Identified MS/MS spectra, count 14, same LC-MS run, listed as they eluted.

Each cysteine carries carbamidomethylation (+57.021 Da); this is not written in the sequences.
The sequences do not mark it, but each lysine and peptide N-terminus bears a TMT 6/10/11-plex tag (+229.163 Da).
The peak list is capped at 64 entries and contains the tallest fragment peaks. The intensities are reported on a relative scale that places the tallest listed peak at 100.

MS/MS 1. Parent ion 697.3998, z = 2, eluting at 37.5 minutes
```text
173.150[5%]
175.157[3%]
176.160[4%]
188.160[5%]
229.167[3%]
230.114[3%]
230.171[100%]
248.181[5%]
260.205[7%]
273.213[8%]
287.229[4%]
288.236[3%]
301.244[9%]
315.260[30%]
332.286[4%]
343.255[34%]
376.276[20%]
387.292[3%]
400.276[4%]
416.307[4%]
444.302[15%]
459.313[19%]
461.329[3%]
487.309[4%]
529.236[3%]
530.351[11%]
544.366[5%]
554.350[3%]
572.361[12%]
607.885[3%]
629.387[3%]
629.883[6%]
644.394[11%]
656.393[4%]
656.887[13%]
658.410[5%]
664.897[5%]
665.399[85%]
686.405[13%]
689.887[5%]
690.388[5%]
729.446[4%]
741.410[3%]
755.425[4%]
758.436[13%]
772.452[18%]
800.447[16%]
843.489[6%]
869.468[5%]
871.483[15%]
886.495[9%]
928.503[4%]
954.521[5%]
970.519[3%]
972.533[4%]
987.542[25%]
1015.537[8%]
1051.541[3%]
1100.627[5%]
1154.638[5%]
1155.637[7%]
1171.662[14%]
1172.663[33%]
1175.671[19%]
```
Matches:
#1 ITQNNAM[Oxidation]K (near certain, 99%)
Formula: C53[13C]8H106N14[15N]2O18S; Bonds covered: 7 of 7; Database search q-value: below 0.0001; Species: Mus musculus
Interpreted peaks: tag ion = 230.17 | p-CH4SO²⁺ = 665.40 | b1 = 343.26 | a1 = 315.26 | y7-CH4SO = 987.54 | y1 = 376.28 | y2-CH4SO = 459.31 | a5 = 772.45 | b5 = 800.45 | b2 = 444.30 | b6 = 871.48 | b4 = 686.41 | y5-CH4SO = 758.44 | b3 = 572.36 | y3-CH4SO = 530.35 | y4-CH4SO = 644.39 | y6-CH4SO = 886.50 | a6 = 843.49 | b7-CH4SO = 954.52 | a4 = 658.41 | a3 = 544.37 | a2 = 416.31 | b3-H2O = 554.35 | y7 = 1051.54

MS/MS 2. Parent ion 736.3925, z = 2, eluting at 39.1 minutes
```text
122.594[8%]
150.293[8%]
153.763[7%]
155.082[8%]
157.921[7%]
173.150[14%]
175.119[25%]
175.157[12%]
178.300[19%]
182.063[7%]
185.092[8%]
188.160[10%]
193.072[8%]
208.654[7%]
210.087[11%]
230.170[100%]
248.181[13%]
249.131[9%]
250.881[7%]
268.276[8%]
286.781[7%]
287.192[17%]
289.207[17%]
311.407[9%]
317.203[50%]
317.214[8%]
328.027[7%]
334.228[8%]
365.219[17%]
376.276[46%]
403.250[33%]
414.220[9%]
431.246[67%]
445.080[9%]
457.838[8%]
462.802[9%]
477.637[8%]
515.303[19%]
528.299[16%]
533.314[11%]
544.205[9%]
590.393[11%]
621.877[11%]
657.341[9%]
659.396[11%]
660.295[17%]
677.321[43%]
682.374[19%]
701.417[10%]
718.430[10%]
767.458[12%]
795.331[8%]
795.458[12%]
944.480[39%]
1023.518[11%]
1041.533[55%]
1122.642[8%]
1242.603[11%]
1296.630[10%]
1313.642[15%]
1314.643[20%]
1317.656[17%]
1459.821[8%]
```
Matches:
#1 SNPPGIPSSGSSR (near certain, 99%)
Formula: C58[13C]4H103N18[15N]O22; Bonds covered: 6 of 12; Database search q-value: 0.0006; Species: Mus musculus
Interpreted peaks: tag ion = 230.17 | b2 = 431.25 | y11 = 1041.53 | b1 = 317.20 | y7 = 677.32 | y10 = 944.48 | a2 = 403.25 | y1 = 175.12 | b5 = 682.37 | int(PPGI) = 365.22 | a1 = 289.21 | y7-NH3 = 660.30 | b3 = 528.30 | a6 = 767.46 | b6 = 795.46 | y11-H2O = 1023.52 | b2-NH3 = 414.22

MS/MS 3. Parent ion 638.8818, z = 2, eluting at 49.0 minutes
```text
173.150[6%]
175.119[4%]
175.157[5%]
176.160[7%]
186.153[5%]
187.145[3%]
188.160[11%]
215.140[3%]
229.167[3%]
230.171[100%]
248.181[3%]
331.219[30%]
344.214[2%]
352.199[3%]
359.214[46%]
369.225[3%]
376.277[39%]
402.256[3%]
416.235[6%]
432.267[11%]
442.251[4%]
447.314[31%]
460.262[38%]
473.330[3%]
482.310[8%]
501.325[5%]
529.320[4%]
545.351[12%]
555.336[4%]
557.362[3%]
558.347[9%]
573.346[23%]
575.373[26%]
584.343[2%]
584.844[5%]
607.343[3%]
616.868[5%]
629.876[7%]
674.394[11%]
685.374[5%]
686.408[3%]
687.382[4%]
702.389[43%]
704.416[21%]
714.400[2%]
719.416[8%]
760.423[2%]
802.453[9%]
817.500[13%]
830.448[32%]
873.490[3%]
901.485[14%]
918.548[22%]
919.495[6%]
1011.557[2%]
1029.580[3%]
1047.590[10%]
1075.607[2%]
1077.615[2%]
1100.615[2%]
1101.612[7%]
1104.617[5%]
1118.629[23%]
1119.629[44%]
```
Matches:
#1 ETLEQAK (near certain, 99%)
Formula: C50[13C]8H99N11[15N]2O18; Bonds covered: 6 of 6; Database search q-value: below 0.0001; Species: Mus musculus
Interpreted peaks: tag ion = 230.17 | b1 = 359.21 | b4 = 702.39 | y1 = 376.28 | b2 = 460.26 | b5 = 830.45 | y2 = 447.31 | a1 = 331.22 | y3 = 575.37 | b3 = 573.35 | y6 = 918.55 | y4 = 704.42 | b6 = 901.49 | y5 = 817.50 | a3 = 545.35 | a2 = 432.27 | a4 = 674.39 | y3-NH3 = 558.35 | a5 = 802.45 | p-H2O²⁺ = 629.88 | b3-H2O = 555.34 | b2-H2O = 442.25 | int(TL-CO) = 187.15 | y4-H2O = 686.41 | a6 = 873.49 | int(TL) = 215.14 | y3-H2O = 557.36

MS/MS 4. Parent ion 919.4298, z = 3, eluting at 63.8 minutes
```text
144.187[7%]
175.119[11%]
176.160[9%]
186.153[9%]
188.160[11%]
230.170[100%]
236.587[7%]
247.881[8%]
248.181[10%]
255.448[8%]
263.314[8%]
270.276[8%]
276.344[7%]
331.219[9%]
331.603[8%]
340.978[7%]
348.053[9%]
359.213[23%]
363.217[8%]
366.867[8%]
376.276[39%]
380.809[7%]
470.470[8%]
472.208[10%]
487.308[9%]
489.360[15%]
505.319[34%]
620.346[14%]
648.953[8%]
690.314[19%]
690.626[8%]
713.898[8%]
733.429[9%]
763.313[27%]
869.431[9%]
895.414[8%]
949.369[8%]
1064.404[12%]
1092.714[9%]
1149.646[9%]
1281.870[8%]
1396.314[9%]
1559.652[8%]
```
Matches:
#1 ECEDADDKEEDNDIDEK (near certain, 99%)
Formula: C103[13C]12H181N24[15N]3O48S; Bonds covered: 8 of 16; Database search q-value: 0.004; Species: Mus musculus
Interpreted peaks: tag ion = 230.17 | y1 = 376.28 | y2 = 505.32 | b4 = 763.31 | b1 = 359.21 | y3 = 620.35 | b7 = 1064.40 | y2-H2O = 487.31 | y4 = 733.43 | a1 = 331.22 | b6 = 949.37

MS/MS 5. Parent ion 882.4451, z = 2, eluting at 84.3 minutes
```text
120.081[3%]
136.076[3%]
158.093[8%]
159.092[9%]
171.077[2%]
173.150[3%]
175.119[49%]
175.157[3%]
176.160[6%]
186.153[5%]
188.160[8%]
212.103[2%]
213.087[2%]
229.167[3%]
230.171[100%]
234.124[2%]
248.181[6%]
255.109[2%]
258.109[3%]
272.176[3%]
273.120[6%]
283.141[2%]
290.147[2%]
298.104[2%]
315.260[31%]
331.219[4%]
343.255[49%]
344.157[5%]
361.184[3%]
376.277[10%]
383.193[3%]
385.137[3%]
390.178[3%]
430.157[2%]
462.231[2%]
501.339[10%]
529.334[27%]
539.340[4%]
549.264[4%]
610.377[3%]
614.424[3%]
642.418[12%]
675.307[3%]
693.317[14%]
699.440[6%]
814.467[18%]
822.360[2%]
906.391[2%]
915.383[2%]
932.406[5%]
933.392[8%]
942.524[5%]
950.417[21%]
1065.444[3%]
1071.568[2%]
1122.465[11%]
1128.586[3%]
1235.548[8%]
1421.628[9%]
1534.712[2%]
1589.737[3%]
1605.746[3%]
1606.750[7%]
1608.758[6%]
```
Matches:
#1 LWLGDQEGSSTADR (near certain, 99%)
Formula: C72[13C]4H119N20[15N]O27; Bonds covered: 13 of 13; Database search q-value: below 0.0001; Species: Mus musculus
Interpreted peaks: tag ion = 230.17 | y1 = 175.12 | b1 = 343.26 | a1 = 315.26 | b2 = 529.33 | y9 = 950.42 | b5 = 814.47 | y7 = 693.32 | b3 = 642.42 | y11 = 1122.47 | a2 = 501.34 | y13 = 1421.63 | imm W = 159.09 | y12 = 1235.55 | y1-NH3 = 158.09 | y9-NH3 = 933.39 | y2-NH3 = 273.12 | b4 = 699.44 | y9-H2O = 932.41 | b6 = 942.52 | y3-NH3 = 344.16 | y5 = 549.26 | a3 = 614.42 | y3 = 361.18 | y10 = 1065.44 | y7-H2O = 675.31 | int(QE) = 258.11 | b8 = 1128.59 | y8 = 822.36 | b7 = 1071.57 | int(GDQE) = 430.16 | y2 = 290.15 | y4 = 462.23

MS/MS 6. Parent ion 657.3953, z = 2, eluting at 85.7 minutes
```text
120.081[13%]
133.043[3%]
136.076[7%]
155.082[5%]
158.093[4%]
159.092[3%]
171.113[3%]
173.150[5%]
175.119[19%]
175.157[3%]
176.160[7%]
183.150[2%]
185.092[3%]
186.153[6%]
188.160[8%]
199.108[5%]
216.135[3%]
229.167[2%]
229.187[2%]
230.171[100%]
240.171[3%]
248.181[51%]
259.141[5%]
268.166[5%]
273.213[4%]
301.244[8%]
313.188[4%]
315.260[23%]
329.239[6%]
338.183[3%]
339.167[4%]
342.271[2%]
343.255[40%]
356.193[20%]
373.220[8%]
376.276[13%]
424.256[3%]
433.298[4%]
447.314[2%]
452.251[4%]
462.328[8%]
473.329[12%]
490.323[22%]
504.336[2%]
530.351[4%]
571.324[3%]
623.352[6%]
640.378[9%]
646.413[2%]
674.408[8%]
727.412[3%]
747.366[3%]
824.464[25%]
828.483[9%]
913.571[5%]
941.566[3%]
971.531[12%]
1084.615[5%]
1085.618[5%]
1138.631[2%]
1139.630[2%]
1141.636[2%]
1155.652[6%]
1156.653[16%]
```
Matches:
#1 LFPSPGLPTR (near certain, 99%)
Formula: C59[13C]4H101N14[15N]O15; Bonds covered: 7 of 9; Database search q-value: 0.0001; Species: Mus musculus
Interpreted peaks: tag ion = 230.17 | b1 = 343.26 | y8 = 824.46 | a1 = 315.26 | b2 = 490.32 | y3-NH3 = 356.19 | y1 = 175.12 | imm F = 120.08 | y9 = 971.53 | b6 = 828.48 | y6 = 640.38 | a2 = 462.33 | y3 = 373.22 | b4 = 674.41 | y6-NH3 = 623.35 | int(PG) = 155.08 | a7 = 913.57 | int(PGL) = 268.17 | int(PT) = 199.11 | y2-NH3 = 259.14 | y1-NH3 = 158.09 | int(PSPGL) = 452.25 | int(PSPG) = 339.17 | int(GL) = 171.11 | y7 = 727.41 | b7 = 941.57 | int(PS) = 185.09 | a4 = 646.41

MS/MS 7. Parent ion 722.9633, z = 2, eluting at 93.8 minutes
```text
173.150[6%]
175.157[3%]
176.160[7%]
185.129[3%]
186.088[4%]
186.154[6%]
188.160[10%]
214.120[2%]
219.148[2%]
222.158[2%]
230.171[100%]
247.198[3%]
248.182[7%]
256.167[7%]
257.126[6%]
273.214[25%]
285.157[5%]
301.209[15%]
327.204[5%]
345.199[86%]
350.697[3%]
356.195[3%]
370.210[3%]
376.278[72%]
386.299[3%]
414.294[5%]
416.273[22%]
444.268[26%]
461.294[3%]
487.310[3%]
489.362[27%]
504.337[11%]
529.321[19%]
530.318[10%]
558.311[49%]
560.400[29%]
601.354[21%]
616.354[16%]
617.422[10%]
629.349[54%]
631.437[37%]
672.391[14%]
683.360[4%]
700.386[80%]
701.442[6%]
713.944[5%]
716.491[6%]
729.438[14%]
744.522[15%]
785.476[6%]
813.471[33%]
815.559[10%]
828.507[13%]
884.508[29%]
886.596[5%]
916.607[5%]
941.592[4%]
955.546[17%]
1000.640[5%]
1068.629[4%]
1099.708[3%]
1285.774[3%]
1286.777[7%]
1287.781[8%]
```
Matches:
#1 AIDSIVIQK (near certain, 99%)
Formula: C60[13C]8H119N13[15N]2O18; Bonds covered: 8 of 8; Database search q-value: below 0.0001; Species: Mus musculus
Interpreted peaks: tag ion = 230.17 | y1 = 376.28 | a1 = 273.21 | b3 = 529.32 | b4 = 616.35 | b1 = 301.21 | b5 = 729.44 | b6 = 828.51 | y2 = 504.34 | y3 = 617.42 | y4 = 716.49 | a5 = 701.44 | b2 = 414.29 | y6 = 916.61 | b7 = 941.59 | y2-NH3 = 487.31 | a2 = 386.30
Further peaks fit a co-eluting peptide: DVNAAIAAIK, 2+, precursor 722.45. Ions: b2 = 444.27 | y2 = 489.36 | b3 = 558.31 | y3 = 560.40 | b4 = 629.35 | y4 = 631.44 | b5 = 700.39 | y5 = 744.52 | b6 = 813.47 | y6 = 815.56 | b7 = 884.51 | y7 = 886.60 | b8 = 955.55 | y8 = 1000.64 | b9 = 1068.63 | y9 = 1099.71

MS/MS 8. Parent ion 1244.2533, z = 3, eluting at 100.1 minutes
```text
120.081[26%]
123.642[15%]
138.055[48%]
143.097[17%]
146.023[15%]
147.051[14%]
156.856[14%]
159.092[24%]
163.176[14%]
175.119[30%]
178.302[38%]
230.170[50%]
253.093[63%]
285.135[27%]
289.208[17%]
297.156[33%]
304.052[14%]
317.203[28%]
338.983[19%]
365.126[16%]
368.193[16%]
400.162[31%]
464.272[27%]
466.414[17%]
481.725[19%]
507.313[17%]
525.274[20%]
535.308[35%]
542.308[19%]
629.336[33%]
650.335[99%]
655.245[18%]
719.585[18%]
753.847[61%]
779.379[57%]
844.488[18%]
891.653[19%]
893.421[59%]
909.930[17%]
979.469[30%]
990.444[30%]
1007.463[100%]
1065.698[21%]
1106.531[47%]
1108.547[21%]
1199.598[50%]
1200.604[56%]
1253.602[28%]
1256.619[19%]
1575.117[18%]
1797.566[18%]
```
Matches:
#1 SFADENNVFHDPVDGWQNETPSGSLESPAQAR (very likely, 90%)
Formula: C158[13C]4H237N44[15N]O57; Bonds covered: 13 of 31; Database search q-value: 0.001
Interpreted peaks: b7 = 1007.46 | b4 = 650.34 | int(HD) = 253.09 | b6 = 893.42 | b5 = 779.38 | y12 M+1 = 1200.60 | y12 = 1199.60 | tag ion = 230.17 | b8 = 1106.53 | b3 = 535.31 | int(PAQ) = 297.16 | y6 = 629.34 | int(FHD) = 400.16 | y1 = 175.12 | b7-NH3 = 990.44 | a7 = 979.47 | b9 = 1253.60 | b1 = 317.20 | b2 = 464.27 | int(FH) = 285.14 | imm F = 120.08 | imm W = 159.09 | y5-NH3 = 525.27 | y5 = 542.31 | a3 = 507.31 | a1 = 289.21 | int(PAQA) = 368.19

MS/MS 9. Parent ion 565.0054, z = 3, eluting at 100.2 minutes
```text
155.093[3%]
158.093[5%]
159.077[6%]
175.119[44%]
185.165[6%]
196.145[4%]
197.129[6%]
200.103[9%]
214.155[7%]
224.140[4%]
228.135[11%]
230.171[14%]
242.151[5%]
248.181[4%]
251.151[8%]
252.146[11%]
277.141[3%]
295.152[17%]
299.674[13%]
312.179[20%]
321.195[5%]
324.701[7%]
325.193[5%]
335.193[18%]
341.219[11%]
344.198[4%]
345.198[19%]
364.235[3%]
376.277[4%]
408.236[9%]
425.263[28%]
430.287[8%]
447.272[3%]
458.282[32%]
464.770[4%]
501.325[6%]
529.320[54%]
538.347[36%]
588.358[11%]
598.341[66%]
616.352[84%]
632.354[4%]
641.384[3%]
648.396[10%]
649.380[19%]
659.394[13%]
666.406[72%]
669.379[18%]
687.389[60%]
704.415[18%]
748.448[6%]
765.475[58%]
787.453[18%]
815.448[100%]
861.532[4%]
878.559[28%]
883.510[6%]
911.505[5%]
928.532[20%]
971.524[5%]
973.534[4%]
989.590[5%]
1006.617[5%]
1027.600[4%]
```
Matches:
#1 DLASAQLVQILHR (near certain, 99%)
Formula: C72[13C]4H130N21[15N]O21; Bonds covered: 12 of 12; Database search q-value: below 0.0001
Interpreted peaks: b6 = 815.45 | b4 = 616.35 | y5 = 666.41 | b4-H2O = 598.34 | b5 = 687.39 | y6 = 765.48 | b3 = 529.32 | y1 = 175.12 | y4 = 538.35 | b2 = 458.28 | y7 = 878.56 | y3 = 425.26 | y2 = 312.18 | b7 = 928.53 | b1 = 345.20 | y5-NH3 = 649.38 | b5-H2O = 669.38 | a6 = 787.45 | y2-NH3 = 295.15 | tag ion = 230.17 | a5 = 659.39 | a4 = 588.36 | int(QLV) = 341.22 | int(VQ) = 228.14 | y3-NH3 = 408.24 | int(AQ) = 200.10 | int(LH) = 251.15 | a2 = 430.29 | int(QL-CO) = 214.16 | a3 = 501.33 | y6-NH3 = 748.45 | int(AS) = 159.08 | y1-NH3 = 158.09 | y8-NH3 = 989.59 | y5-NH3²⁺ = 325.19 | b7-NH3 = 911.51 | int(QL) = 242.15 | y8 = 1006.62 | y7-NH3 = 861.53 | b8 = 1027.60 | int(ILH) = 364.24

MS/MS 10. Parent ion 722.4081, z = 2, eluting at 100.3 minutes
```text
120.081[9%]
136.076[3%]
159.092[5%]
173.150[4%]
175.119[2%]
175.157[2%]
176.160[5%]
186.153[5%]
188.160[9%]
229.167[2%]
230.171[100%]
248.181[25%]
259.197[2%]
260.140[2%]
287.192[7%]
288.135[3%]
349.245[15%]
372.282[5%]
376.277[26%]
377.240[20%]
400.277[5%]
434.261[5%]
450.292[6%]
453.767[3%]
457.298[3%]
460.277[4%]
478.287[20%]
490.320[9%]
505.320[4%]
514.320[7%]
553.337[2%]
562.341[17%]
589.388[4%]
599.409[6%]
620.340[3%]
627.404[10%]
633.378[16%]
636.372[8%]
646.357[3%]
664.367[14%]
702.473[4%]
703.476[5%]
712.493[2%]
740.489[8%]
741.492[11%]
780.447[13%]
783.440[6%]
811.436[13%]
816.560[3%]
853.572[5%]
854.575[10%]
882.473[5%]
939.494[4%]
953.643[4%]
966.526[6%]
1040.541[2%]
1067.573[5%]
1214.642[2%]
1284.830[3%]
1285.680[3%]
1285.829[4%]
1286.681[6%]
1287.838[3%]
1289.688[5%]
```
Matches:
#1 FTWFAGEK (near certain, 99%)
Formula: C65[13C]8H104N12[15N]2O16; Bonds covered: 7 of 7; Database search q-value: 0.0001; Species: Mus musculus
Interpreted peaks: tag ion = 230.17 | y1 = 376.28 | b2 = 478.29 | b1 = 377.24 | y3 = 562.34 | y4 = 633.38 | a1 = 349.25 | b3 = 664.37 | y5 = 780.45 | b4 = 811.44 | imm F = 120.08 | a3 = 636.37 | a2 = 450.29 | a4 = 783.44 | y6 = 966.53 | y7 = 1067.57 | imm W = 159.09 | b5 = 882.47 | y2 = 505.32 | b6 = 939.49 | b2-H2O = 460.28 | b3-H2O = 646.36
Further peaks fit a co-eluting peptide: GLGGLILVNK, 2+, precursor 721.48. Ions: b2 = 400.28 | b3 = 457.30 | y2 = 490.32 | b4 = 514.32 | y3 = 589.39 | b5 = 627.40 | y4 = 702.47 | b6 = 740.49 | b7 = 853.57

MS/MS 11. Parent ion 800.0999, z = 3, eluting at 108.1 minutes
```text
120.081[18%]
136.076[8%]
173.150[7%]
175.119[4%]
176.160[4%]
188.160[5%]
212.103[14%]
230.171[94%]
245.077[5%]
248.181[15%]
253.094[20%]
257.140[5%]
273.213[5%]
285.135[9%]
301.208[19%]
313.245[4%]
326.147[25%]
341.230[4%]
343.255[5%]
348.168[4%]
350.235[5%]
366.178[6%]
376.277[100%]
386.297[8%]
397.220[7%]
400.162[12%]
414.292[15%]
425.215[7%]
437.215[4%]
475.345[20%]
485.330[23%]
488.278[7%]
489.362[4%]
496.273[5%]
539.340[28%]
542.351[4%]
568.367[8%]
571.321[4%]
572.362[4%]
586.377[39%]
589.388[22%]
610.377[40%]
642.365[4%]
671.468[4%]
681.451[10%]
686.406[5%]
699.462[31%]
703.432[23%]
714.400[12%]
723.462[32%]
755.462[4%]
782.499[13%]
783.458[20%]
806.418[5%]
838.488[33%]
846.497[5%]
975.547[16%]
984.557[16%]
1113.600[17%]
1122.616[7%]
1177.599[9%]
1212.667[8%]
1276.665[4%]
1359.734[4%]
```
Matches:
#1 AIATLM[Oxidation]SDEVFHDIAYK (near certain, 99%)
Formula: C103[13C]8H174N22[15N]2O32S; Bonds covered: 14 of 16; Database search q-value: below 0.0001; Species: Mus musculus
Interpreted peaks: y1 = 376.28 | tag ion = 230.17 | y3 = 610.38 | b4 = 586.38 | y5 = 838.49 | y4 = 723.46 | b5 = 699.46 | y2 = 539.34 | b3 = 485.33 | int(HD) = 253.09 | b1 = 301.21 | imm F = 120.08 | b9-CH4SO = 1113.60 | y6 = 975.55 | b8-CH4SO = 984.56 | b2 = 414.29 | b6-CH4SO = 782.50 | int(FHD) = 400.16 | b5-H2O = 681.45 | int(FH) = 285.14 | b9 = 1177.60 | a2 = 386.30 | b10-CH4SO = 1212.67 | imm Y = 136.08 | b4-H2O = 568.37 | y7 = 1122.62 | y6²⁺ = 488.28 | int(HDI) = 366.18 | int(DE) = 245.08 | b6 = 846.50 | int(FH-CO) = 257.14 | a1 = 273.21 | a5 = 671.47 | int(HDIA) = 437.22 | b11-CH4SO = 1359.73 | b10 = 1276.67

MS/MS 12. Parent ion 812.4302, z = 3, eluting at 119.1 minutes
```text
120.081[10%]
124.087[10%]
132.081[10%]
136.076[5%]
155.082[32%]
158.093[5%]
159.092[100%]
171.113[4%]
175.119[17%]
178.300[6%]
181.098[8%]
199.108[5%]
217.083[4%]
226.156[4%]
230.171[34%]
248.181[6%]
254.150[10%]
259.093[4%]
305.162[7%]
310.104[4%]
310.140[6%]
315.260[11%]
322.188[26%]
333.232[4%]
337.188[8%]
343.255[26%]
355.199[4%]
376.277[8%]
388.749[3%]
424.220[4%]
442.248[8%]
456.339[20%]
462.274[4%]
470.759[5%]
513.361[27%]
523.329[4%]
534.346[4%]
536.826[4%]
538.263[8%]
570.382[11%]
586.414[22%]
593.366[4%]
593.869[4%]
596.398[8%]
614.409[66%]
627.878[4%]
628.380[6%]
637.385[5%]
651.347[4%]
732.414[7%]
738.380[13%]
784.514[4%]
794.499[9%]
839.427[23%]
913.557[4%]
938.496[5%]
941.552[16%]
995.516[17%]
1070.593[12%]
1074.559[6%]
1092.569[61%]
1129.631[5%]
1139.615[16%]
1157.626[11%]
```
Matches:
#1 LLGTPTEESWPGVTSISEFR (near certain, 99%)
Formula: C107[13C]4H172N25[15N]O35; Bonds covered: 16 of 19; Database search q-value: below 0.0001; Species: Mus musculus
Interpreted peaks: imm W = 159.09 | b4 = 614.41 | y10 = 1092.57 | tag ion = 230.17 | int(PG) = 155.08 | b3 = 513.36 | y2 = 322.19 | b1 = 343.26 | y7 = 839.43 | a4 = 586.41 | b2 = 456.34 | y9 = 995.52 | y1 = 175.12 | b9-H2O = 1139.62 | b7 = 941.55 | y6 = 738.38 | b8 = 1070.59 | b9 = 1157.63 | a1 = 315.26 | int(PGV) = 254.15 | imm F = 120.08 | b6-H2O = 794.50 | b4-H2O = 596.40 | y4 = 538.26 | int(TP-H2O) = 181.10 | y2-NH3 = 305.16 | y10-H2O = 1074.56 | y8 = 938.50 | int(TP) = 199.11 | a9 = 1129.63 | y1-NH3 = 158.09 | int(ES) = 217.08 | int(LG) = 171.11 | y5 = 651.35 | a7 = 913.56 | int(PGVT) = 355.20 | int(EE) = 259.09

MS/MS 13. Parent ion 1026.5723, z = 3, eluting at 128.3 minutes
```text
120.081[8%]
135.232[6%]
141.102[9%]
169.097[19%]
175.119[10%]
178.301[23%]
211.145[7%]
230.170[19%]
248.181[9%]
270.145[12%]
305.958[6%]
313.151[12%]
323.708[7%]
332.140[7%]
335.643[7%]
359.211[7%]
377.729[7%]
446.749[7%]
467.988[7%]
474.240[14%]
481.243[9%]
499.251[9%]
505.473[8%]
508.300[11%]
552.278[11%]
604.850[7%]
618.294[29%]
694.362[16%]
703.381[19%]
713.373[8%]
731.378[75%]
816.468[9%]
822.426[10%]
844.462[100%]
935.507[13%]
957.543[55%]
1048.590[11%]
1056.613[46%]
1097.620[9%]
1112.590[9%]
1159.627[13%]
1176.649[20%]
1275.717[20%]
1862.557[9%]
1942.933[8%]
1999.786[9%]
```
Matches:
#1 EDGSIIIVPATQTAIVQLLQGEHM[Oxidation]LR (very likely, 90%)
Formula: C132[13C]4H230N35[15N]O42S; Bonds covered: 9 of 25; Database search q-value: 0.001; Species: Mus musculus
Interpreted peaks: b6 = 844.46 | b5 = 731.38 | b7 = 957.54 | b8 = 1056.61 | b4 = 618.29 | y10-CH4SO = 1176.65 | y11-CH4SO = 1275.72 | a5 = 703.38 | int(PA) = 169.10 | tag ion = 230.17 | y6-CH4SO = 694.36 | b2 = 474.24 | y8-CH4SO = 935.51 | int(PAT) = 270.15 | y9-CH4SO = 1048.59 | y4-CH4SO = 508.30 | y7-CH4SO = 822.43 | y1 = 175.12 | y9 = 1112.59 | a6 = 816.47 | int(PA-CO) = 141.10 | int(PATQT) = 499.25 | b5-H2O = 713.37 | b1 = 359.21

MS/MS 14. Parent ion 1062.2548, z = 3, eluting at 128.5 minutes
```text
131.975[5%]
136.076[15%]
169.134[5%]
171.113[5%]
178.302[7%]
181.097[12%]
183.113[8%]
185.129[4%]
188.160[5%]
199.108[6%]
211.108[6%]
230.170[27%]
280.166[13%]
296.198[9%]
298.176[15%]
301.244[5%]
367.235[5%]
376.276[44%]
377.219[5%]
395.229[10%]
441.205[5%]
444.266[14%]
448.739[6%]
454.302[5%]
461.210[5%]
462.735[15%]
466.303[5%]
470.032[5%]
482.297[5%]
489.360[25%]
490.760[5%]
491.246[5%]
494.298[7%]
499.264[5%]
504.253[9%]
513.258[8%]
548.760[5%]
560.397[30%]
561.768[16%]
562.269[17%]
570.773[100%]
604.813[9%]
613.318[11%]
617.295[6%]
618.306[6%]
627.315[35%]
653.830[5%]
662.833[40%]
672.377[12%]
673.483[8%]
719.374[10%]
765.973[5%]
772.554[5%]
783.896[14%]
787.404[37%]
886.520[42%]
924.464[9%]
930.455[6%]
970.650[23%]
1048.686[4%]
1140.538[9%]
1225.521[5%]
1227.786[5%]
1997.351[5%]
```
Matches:
#1 VDIDDHTDLAIEYEVSAVPTVLAIK (near certain, 99%)
Formula: C138[13C]8H236N30[15N]2O46; Bonds covered: 17 of 24; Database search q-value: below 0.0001; Species: Mus musculus
Interpreted peaks: b8²⁺ = 570.77 | y1 = 376.28 | b10²⁺ = 662.83 | b5 = 787.40 | b9²⁺ = 627.32 | y3 = 560.40 | tag ion = 230.17 | y2 = 489.36 | y7 = 970.65 | b8-H2O²⁺ M+1 = 562.27 | b8-H2O²⁺ = 561.77 | b6²⁺ = 462.74 | imm Y = 136.08 | int(VPT) = 298.18 | b2 = 444.27 | b12²⁺ = 783.90 | int(VPT-H2O) = 280.17 | int(PT-H2O) = 181.10 | b4 = 672.38 | b11²⁺ = 719.37 | b7-H2O²⁺ = 504.25 | b8 = 1140.54 | b6 = 924.46 | b7²⁺ = 513.26 | y4 = 673.48 | int(PT) = 199.11 | b9-H2O²⁺ = 618.31 | y5 = 772.55 | int(AV) = 171.11 | b10-H2O²⁺ = 653.83 | y10 = 1227.79 | int(PTVLA) = 482.30 | a1 = 301.24 | int(LA) = 185.13

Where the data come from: Organism(s): Mus musculus. Conditions of this sample: material: spinal cord, Triton X-100 insoluble fraction; extract: 0.5% Triton X-100 insoluble fraction. Digest: trypsin. Instrument = Orbitrap Fusion Lumos.